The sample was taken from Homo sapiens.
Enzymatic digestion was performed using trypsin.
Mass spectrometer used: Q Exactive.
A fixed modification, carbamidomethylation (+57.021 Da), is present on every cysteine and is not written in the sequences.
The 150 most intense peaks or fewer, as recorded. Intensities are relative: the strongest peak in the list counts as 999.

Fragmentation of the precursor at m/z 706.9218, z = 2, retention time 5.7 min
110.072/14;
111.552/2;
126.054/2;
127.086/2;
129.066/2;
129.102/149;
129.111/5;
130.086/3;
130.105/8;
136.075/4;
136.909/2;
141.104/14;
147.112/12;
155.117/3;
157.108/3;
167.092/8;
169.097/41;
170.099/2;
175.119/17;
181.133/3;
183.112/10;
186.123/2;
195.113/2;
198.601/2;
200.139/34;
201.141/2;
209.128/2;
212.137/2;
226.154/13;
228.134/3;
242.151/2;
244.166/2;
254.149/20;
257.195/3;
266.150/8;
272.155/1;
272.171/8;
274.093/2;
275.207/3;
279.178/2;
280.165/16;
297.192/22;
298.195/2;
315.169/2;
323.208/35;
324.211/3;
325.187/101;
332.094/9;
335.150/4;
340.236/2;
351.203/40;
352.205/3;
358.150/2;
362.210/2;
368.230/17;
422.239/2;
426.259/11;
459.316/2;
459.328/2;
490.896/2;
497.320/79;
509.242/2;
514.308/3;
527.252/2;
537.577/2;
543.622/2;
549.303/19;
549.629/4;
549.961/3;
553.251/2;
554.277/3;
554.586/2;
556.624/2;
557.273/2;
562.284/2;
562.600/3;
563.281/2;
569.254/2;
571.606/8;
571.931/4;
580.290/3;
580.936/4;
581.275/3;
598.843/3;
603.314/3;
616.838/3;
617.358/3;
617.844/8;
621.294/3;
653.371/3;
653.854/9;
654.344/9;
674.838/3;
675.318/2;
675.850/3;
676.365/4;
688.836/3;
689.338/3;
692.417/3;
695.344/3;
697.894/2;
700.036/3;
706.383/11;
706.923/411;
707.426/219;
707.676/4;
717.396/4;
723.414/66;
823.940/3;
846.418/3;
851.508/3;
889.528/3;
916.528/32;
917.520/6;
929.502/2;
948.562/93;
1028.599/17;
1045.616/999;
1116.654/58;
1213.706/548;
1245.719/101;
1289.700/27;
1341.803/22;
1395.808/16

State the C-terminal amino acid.
That is arginine (R).

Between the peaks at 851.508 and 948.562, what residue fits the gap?
The two peaks differ by 97.054; this matches proline (P), residue mass 97.053.

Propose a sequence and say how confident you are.
* AKPAPPKPEPKPR | 0.99

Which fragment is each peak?
175.12 y1 | 272.17 y2 | 497.32 y4 | 723.41 y6 | 362.21 y6^2+ | 851.51 y7 | 426.26 y7^2+ | 948.56 y8 | 1045.62 y9 | 1116.65 y10 | 1213.71 y11 | 1341.80 y12 | 200.14 b2 | 297.19 b3 | 368.23 b4 | 916.53 b9 | 157.11 y1-H2O | 1028.60 y9-NH3 | 514.31 y9-H2O^2+ | 598.84 y11-NH3^2+ | 183.11 b2-NH3 | 279.18 b3-H2O | 280.17 b3-NH3 | 351.20 b4-NH3 | 340.24 a4 | 706.92 precursor^2+ | 141.10 internal PA-CO | 169.10 internal PA | 195.11 internal PP | 226.15 internal KP | 266.15 internal PAP | 323.21 internal PPK | 549.30 internal PPKPE | 170.10 internal PA isotope | 201.14 b2 isotope | 298.20 b3 isotope | 324.21 internal PPK isotope | 352.21 b4-NH3 isotope | 707.43 precursor^2+ isotope